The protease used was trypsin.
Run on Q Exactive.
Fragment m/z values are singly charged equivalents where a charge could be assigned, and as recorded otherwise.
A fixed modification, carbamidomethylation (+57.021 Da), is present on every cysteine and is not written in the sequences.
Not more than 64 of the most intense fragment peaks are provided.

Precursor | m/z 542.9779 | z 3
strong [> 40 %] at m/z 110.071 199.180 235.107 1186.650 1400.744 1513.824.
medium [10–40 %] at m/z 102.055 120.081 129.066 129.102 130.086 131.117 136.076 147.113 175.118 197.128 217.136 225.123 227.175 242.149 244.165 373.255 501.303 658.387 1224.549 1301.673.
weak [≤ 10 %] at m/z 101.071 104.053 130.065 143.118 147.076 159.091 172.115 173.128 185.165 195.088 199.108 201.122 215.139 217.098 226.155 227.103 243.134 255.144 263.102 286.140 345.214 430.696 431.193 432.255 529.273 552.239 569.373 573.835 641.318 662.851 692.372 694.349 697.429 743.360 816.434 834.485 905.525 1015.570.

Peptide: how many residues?
Its length is 15 residues.

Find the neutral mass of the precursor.
1625.912 Da, found by subtracting 1.00728 from the m/z and multiplying the difference by 3.

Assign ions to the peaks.
- 175.118: y1
- 373.255: y3
- 658.387: y6
- 1186.650: y11
- 1301.673: y12
- 1400.744: y13
- 1513.824: y14
- 227.175: b2
- 199.180: a2
- 286.140: internal N[Deamidated]GL

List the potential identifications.
ILVDSGIRN[Deamidated]GLDVVR, 0.95

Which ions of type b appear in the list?
b2.

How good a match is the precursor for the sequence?
+1.1 ppm, based on a calculated m/z of 542.9773.

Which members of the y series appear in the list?
y1, y3, y6, y11, y12, y13 and y14.

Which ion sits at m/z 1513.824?
That peak, m/z 1513.824, is y14: the last 14 residues (LVDSGIRNGLDVVR), charge 1+.